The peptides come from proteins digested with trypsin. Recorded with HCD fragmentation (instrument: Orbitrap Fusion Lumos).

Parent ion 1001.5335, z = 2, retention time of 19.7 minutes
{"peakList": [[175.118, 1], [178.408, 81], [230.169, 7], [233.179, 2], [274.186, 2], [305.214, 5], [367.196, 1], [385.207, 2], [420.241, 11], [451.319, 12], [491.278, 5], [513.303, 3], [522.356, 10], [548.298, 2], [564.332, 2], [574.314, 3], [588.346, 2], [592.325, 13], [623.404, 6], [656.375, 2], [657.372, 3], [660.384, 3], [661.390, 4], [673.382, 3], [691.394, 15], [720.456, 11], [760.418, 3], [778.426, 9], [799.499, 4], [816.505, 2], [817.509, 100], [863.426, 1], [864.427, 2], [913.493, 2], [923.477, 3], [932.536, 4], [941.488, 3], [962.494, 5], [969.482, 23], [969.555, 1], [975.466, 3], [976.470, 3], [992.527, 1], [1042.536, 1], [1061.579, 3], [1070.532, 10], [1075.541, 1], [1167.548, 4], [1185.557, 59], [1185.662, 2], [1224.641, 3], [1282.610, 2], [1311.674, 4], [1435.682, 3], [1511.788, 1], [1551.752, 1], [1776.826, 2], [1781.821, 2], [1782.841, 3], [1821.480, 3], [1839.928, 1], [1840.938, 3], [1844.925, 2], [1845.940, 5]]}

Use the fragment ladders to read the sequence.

Neutral precursor mass: 2001.052 Da, from m/z 1001.5335 at charge 2+.

The y-ion series, read from the C-terminus, with a start of 19.018 (water plus a proton):
y1 451.319: +432.301 = K(+304.21)
y2 522.356: +71.037 = A
y3 623.404: +101.048 = T
y4 720.456: +97.052 = P
y5 817.509: +97.053 = P
y6 932.536: +115.027 = D
y7 1061.579: +129.043 = E
y8 1224.641: +163.062 = Y
y9 1311.674: +87.033 = S
y11 1511.788: +200.114 = possibly L/I + S, or T + V
What is left from the last y ion to MH+: 490.27 = possibly W, or A + D, or E + G, after taking off the terminal +304.21

b series (read from the N-terminus; start 1.007, a proton):
b1 420.241: +419.234 = D with the terminal +304.21
b2 491.278: +71.037 = A
b3 592.325: +101.047 = T
b4 691.394: +99.069 = V
b5 778.426: +87.032 = S
b6 941.488: +163.062 = Y
b7 1070.532: +129.044 = E
b8 1185.557: +115.025 = D
b9 1282.610: +97.053 = P
b 1551.752: +269.142 = an unread stretch
From the last b ion to the whole peptide (MH+ - H2O): 432.30 = K(+304.21)

For the matched peptide, [TMTpro]-DATVSYEDPPTAK[TMTpro], the calculated mass is 2001.055 Da.

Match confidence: 0.99
Assignments: 451.319 = y1; 522.356 = y2; 623.404 = y3; 720.456 = y4; 817.509 = y5; 932.536 = y6; 1061.579 = y7; 1224.641 = y8; 1311.674 = y9; 1511.788 = y11; 420.241 = b1; 491.278 = b2; 592.325 = b3; 691.394 = b4; 778.426 = b5; 941.488 = b6; 1070.532 = b7; 1185.557 = b8; 1282.610 = b9; 1551.752 = b12; 799.499 = y5-H2O; 574.314 = b3-H2O; 673.382 = b4-H2O; 760.418 = b5-H2O; 923.477 = b6-H2O; 1167.548 = b8-H2O; 564.332 = a3; 913.493 = a6; 1042.536 = a7; 992.527 = p-H2O^2; 367.196 = int. PPTA; 305.214 = whole tag